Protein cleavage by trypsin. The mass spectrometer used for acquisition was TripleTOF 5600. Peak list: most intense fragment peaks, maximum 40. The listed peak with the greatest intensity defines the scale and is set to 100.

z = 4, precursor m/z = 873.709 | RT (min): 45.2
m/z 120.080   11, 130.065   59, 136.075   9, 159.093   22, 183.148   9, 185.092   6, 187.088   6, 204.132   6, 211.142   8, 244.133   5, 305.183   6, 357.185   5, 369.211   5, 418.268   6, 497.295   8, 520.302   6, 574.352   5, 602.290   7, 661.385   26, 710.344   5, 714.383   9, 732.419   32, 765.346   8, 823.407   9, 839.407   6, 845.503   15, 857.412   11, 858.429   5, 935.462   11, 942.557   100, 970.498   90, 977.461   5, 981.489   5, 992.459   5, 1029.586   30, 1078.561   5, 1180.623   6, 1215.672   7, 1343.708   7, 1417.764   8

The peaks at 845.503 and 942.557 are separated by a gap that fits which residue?
Peak-to-peak difference 97.054; matches proline (P), residue mass 97.053.

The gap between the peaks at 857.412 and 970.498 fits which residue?
The residue mass of leucine or isoleucine (L/I) is 113.084, which matches the gap of 113.086.

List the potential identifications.
#1 HKVESEFLPLYNNYGIGLTTWSPLASGVLTGK: confident, 99%

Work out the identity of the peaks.
m/z 120.08: Imm-F
m/z 136.08: Imm-Y
m/z 159.09: Imm-W
m/z 183.15: internal LP-CO
m/z 185.09: internal SP
m/z 204.13: y2
m/z 211.14: internal LP
m/z 305.18: y3
m/z 369.21: internal SPLA
m/z 418.27: y4
m/z 574.35: y6
m/z 602.29: internal PLYNN
m/z 661.39: y7
m/z 710.34: b6
m/z 732.42: y8
m/z 839.41: b7-H2O
m/z 845.50: y9
m/z 857.41: b7
m/z 942.56: y10
m/z 970.50: b8
m/z 981.49: b17^2
m/z 1029.59: y11
m/z 1180.62: b10
m/z 1215.67: y12
m/z 1343.71: b11
m/z 1417.76: y14

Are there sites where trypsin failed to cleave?
Total missed: 1 (after K2).

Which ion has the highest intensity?
The peak at m/z 942.557 is y10: the last 10 residues (PLASGVLTGK), charge 1+.

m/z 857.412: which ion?
Assignment for m/z 857.412: b7, i.e. the first 7 residues (HKVESEF), charge 1+.